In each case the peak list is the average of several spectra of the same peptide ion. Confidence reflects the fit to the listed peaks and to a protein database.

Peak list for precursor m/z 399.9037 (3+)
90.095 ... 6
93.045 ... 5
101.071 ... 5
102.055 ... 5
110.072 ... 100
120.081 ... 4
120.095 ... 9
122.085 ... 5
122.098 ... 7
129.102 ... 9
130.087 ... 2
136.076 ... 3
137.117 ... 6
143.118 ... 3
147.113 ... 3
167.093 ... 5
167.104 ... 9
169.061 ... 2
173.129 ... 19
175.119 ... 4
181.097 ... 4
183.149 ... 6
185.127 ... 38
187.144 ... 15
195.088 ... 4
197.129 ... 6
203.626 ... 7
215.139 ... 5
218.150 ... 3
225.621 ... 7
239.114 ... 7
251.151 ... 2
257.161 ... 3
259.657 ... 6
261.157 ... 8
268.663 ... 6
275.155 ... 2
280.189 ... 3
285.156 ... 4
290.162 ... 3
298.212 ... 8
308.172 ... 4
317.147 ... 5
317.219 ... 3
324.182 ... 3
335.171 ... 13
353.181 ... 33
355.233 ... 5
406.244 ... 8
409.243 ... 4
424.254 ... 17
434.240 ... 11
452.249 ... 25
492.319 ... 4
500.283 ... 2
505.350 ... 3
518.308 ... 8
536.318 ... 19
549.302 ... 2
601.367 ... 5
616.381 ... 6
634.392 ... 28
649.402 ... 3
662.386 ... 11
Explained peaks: 102.055 a1; 110.072 Imm-H; 169.061 b2-18; 185.127 y1; 187.144 internal-TL-28; 197.129 internal-VP; 215.139 internal-TL; 239.114 internal-HT; 251.151 internal-LH; 259.657 y4-18^2+; 268.663 y4^2+; 275.155 b5^2+; 298.212 y2; 335.171 b3-18; 353.181 b3; 424.254 a4; 434.240 b4-18; 452.249 b4; 518.308 y4-18; 536.318 y4; 549.302 b5; 634.392 a6; 649.402 y5; 662.386 b6
Proposed peptide: EGR[+10.0083]VPLHTLR[+10.0083] - 99%
Modifications: a heavy SILAC label on R3 and a heavy SILAC label on R10 | Molecular formula: C39[13C]12H88N10[15N]8O14 | Source protein: Small ribosomal subunit protein uS3 (rpsC, P0A7V3) | Location: 170-179

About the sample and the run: Sample species: Escherichia coli. Fragmentation technique: HCD.